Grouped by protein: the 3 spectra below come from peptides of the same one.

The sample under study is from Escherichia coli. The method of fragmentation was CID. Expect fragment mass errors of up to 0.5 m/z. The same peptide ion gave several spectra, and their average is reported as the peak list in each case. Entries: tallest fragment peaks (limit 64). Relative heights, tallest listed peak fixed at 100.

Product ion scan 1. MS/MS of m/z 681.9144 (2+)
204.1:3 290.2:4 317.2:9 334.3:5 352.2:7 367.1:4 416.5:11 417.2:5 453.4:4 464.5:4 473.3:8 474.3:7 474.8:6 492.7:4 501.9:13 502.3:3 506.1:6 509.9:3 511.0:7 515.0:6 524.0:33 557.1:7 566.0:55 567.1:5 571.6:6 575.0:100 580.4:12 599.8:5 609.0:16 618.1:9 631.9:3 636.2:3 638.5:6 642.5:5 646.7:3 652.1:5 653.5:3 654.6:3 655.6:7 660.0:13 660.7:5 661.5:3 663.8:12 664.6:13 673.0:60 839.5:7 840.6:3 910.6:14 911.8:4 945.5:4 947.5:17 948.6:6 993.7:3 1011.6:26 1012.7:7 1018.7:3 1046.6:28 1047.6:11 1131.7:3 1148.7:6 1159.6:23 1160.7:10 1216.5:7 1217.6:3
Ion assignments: 204.1 = y2 +GK | 317.2 = y3 +I | 839.5 = y8 | 910.6 = y9 +A | 1011.6 = y10 +T | 1148.7 = y11 +H | 575.0 = y11++ | 352.2 = b3 +TIH | 947.5 = b9 | 1046.6 = b10 +V | 524.0 = b10++ | 1159.6 = b11 +I | 580.4 = b11++ | 609.0 = b12++ +G | 566.0 = y11-H2O++ | 334.3 = b3-H2O | 673.0 = parent-H2O++ | 840.6 = y8 isotope | 948.6 = b9 isotope | 1012.7 = y10 isotope | 1047.6 = b10 isotope | 1160.7 = b11 isotope
Interpretation: TIHTARPGIVIGK, 99%

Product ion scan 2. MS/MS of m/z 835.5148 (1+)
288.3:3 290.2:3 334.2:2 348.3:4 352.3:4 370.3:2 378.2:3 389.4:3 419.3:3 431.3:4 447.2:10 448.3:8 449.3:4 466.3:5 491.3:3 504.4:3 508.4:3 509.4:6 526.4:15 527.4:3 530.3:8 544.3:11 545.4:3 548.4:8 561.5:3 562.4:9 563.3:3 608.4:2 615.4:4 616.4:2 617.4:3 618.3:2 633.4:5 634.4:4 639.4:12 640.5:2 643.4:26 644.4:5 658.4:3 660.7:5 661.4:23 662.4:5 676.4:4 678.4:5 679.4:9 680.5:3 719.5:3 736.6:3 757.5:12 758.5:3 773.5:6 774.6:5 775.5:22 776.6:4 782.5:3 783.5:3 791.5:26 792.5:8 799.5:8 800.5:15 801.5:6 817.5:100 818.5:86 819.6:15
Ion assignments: 526.4 = y4 | 639.4 = y5 +L | 447.2 = b4 | 661.4 = b6 +TL | 643.4 = b6-H2O | 817.5 = parent-H2O | 527.4 = y4 isotope | 640.5 = y5 isotope | 644.4 = b6-H2O isotope | 662.4 = b6 isotope
Interpretation: VPLHTLR, 99%

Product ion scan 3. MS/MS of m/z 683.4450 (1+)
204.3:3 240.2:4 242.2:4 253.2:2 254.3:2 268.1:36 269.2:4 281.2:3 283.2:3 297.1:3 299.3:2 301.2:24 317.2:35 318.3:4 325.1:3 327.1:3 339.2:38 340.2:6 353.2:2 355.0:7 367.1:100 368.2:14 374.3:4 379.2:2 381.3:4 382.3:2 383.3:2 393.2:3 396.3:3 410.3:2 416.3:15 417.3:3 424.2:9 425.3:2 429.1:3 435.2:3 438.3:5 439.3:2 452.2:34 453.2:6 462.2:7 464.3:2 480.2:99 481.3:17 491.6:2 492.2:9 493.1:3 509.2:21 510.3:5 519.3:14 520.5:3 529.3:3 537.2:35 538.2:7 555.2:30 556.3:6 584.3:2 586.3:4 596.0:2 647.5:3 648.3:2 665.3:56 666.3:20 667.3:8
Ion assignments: 317.2 = y3 +IGK | 416.3 = y4 +V | 268.1 = b3 +PGI | 367.1 = b4 +V | 480.2 = b5 +I | 537.2 = b6 +G | 519.3 = b6-H2O | 339.2 = a4 | 452.2 = a5 | 509.2 = a6 | 665.3 = parent-H2O | 368.2 = b4 isotope | 417.3 = y4 isotope | 481.3 = b5 isotope | 538.2 = b6 isotope
Interpretation: PGIVIGK, 99%

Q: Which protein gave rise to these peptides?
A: Small ribosomal subunit protein uS3 (rpsC, P0A7V3).

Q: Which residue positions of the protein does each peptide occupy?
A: TIHTARPGIVIGK (67-79), PGIVIGK (73-79), VPLHTLR (173-179).

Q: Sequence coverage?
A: Residue count: 20 covered of 233 total (9%).